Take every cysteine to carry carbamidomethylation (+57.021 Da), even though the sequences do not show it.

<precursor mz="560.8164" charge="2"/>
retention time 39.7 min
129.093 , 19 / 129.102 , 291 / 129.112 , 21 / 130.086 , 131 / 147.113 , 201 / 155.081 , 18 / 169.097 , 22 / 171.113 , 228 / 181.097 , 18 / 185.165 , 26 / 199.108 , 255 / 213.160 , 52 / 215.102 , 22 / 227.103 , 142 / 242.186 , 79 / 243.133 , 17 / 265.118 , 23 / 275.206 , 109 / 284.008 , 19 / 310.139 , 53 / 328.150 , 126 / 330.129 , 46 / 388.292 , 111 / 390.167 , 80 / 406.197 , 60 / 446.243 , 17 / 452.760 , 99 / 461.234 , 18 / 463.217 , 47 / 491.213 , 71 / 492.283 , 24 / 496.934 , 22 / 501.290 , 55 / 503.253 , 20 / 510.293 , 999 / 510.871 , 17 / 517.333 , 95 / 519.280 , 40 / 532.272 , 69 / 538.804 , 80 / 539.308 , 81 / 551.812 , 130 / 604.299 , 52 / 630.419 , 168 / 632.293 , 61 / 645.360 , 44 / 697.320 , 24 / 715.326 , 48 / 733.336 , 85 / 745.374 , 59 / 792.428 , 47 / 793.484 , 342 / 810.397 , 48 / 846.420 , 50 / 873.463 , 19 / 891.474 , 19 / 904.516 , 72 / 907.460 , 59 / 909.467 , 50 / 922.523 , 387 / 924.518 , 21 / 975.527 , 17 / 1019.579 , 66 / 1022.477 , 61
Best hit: TPEYLELKK
Probability correct: 0.99
Close rivals: none found
Modified residues: none | Elemental formula: C52H85N11O16 | Monoisotopic mass: 1119.6176 Da | Precursor mass error: +0.6 ppm | Intensity explained: 83% | From protein: Erlin-1 (ERLIN1, O75477) | Location: 279-287 | Protein's organism: Homo sapiens | Precursor neutral mass: 1119.618 Da | Residues the ladder does not order: none
Ion assignments: 510.29 is y8^2 | 922.52 is y7 | 793.48 is y6 | 129.10 is y1-H2O | 199.11 is b2 | 171.11 is a2 | 147.11 is y1 | 630.42 is y5 | 227.10 is int. PE | 130.09 is y1-NH3 | 551.81 is precursor-H2O^2 | 328.15 is b3 | 388.29 is y3 | 275.21 is y2 | 452.76 is y7-H2O^2 | 517.33 is y4 | 733.34 is b6 | 390.17 is int. PEY | 242.19 is int. LK | 904.52 is y7-H2O | 491.21 is b4 | 1019.58 is y8 | 632.29 is int. PEYLE | 406.20 is int. EYL | 745.37 is int. PEYLEL | 501.29 is y8-H2O^2 | 310.14 is b3-H2O | 604.30 is b5 | 846.42 is b7 | 715.33 is b6-H2O | 463.22 is a4 | 519.28 is int. YLEL | 503.25 is int. PEYL | 181.10 is b2-H2O | 243.13 is int. LE

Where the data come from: Taxon: Homo sapiens. Acquired with HCD fragmentation.